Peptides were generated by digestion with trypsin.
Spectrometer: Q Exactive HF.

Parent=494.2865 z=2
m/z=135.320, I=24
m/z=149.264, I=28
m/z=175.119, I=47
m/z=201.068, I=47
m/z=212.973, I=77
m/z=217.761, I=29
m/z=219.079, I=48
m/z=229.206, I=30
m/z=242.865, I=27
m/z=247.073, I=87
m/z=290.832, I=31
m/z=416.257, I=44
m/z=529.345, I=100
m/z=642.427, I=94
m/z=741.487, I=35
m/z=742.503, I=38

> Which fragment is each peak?
529.35 is y4+ | 642.43 is y5+ | 247.07 is b2+ | 219.08 is a2+ | 175.12 is y1+ | 416.26 is y3+ | 741.49 is y6+

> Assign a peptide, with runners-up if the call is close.
- MDVILLQR (99%)

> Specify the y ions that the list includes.
y1, y3, y4, y5 and y6.

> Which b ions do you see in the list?
b2.

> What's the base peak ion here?
That's y4+ at m/z 529.345, in other words the last 4 residues (LLQR), charge 1+.

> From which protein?
Large ribosomal subunit protein bL9 (rplI, S7WVE4, Acinetobacter junii), residues 1 to 8.